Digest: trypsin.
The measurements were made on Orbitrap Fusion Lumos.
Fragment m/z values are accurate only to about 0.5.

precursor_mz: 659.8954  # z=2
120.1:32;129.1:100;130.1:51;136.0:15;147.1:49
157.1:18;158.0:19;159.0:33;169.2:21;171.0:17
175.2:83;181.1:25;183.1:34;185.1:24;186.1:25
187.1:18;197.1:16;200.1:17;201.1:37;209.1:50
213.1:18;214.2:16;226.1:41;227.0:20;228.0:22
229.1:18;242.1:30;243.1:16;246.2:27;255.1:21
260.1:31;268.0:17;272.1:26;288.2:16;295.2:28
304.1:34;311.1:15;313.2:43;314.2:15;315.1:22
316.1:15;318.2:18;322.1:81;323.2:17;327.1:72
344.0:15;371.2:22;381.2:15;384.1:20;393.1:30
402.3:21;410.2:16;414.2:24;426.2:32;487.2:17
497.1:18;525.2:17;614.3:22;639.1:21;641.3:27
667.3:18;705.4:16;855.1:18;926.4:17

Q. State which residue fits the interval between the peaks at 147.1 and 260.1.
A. With a residue mass of 113.1, leucine or isoleucine (L/I) matches the gap of 113.0.

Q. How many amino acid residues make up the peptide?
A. Length: 13 residues.

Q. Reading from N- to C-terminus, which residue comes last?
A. K, that is, lysine.

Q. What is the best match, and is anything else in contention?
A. ALHAPSQIVAAIK
Certainty: confident

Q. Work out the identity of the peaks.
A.
129.1: y1-H2O
147.1: y1
157.1: a2
185.1: b2
242.1: y2-H2O
260.1: y2
304.1: b3-H2O
313.2: y3-H2O
322.1: b3
393.1: b4
402.3: y4
614.3: y6
705.4: b7